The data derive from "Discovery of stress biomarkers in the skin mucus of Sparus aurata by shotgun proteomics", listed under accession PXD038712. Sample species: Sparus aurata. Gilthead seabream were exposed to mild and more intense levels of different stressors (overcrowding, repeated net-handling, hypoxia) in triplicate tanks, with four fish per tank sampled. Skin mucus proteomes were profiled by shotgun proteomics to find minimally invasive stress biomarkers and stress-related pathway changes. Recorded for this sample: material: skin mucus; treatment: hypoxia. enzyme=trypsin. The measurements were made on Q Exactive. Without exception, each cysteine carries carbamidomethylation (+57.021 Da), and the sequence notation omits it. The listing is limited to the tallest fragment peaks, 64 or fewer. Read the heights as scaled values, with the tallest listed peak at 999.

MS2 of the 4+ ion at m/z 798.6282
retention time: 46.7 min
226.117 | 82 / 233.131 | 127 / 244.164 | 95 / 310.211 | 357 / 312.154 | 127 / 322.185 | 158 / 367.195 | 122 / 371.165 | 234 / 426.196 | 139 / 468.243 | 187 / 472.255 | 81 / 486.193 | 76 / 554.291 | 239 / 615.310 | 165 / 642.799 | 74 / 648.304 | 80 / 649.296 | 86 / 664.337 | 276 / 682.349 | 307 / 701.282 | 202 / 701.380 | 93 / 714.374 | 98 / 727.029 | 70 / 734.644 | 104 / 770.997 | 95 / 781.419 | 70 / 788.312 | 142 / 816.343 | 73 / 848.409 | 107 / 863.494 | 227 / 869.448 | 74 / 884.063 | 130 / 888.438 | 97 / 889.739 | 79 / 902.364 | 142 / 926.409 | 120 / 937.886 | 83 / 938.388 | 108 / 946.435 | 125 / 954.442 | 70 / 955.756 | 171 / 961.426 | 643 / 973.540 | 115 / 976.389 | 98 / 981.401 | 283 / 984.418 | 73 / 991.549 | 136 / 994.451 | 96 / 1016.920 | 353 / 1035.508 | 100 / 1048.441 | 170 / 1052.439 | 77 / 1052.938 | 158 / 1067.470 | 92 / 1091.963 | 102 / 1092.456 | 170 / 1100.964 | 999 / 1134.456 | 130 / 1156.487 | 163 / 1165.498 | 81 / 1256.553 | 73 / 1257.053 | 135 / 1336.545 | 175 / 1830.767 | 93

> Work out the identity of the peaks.
226.117 is internal QP, 310.211 is b3, 312.154 is internal VPD, 371.165 is y3, 426.196 is internal PDVN, 486.193 is y4, 554.291 is internal PDVNK, 682.349 is internal PDVNKQ, 701.282 is y7, 788.312 is y8, 816.343 is y16^2, 863.494 is b8, 902.364 is y18^2, 937.886 is y19^2, 938.388 is y19^2 13C, 961.426 is y29^3, 973.540 is b9-H2O, 976.389 is y10, 981.401 is y20^2, 991.549 is b9, 994.451 is y30^3, 1016.920 is y21^2, 1052.439 is y22^2, 1052.938 is y22^2 13C, 1091.963 is y23-H2O^2, 1092.456 is y23-NH3^2, 1100.964 is y23^2, 1134.456 is y12, 1156.487 is y24-NH3^2

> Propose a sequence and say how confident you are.
LPVPDVNKQPAASAGDRPEDSASTSGSADHQS, 0.99

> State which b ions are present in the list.
b3, b8 and b9.